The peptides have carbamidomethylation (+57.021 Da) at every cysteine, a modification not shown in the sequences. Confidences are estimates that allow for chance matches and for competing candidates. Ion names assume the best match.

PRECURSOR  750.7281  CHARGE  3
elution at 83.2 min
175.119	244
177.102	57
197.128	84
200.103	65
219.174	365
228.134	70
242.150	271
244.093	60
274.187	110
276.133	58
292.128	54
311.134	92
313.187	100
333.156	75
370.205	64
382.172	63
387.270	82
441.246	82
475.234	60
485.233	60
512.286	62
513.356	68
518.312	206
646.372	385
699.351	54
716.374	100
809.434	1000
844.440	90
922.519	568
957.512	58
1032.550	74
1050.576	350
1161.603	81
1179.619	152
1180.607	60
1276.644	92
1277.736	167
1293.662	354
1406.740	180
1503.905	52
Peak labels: y1 +R at 175.119; y2 +V at 274.187; y3 +I at 387.270; y4 +M at 518.312; y5 +Q at 646.372; y6 +Y at 809.434; y7 +L at 922.519; y8 +Q at 1050.576; y9 +E at 1179.619; y10 +N at 1293.662; y11 +L at 1406.740; b3 +GAL at 242.150; b4 +Q at 370.205; b5 +A at 441.246; b6 +A at 512.286; b8 +GF at 716.374; b10 +QL at 957.512; y9-H2O at 1161.603; y10-NH3 at 1276.644; b8-NH3 at 699.351; int QA at 200.103; int LN at 228.134; int NE at 244.093; int FQ at 276.133; int YQ at 292.128; int ALQ at 313.187; int GFQ at 333.156; int QLNE at 485.233
Suggested sequence: GALQAAGFQLNEQLYQMIVR
P(correct): 99%
Modifications: none; Precursor error: -0.1 ppm; Intensity explained: 80%; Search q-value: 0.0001; Species: Homo sapiens; Residues the ladder does not order: G1-L3, G7-F8

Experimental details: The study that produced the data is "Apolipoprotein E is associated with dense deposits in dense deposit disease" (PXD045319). Origin (species): Homo sapiens. Digestion enzyme: trypsin.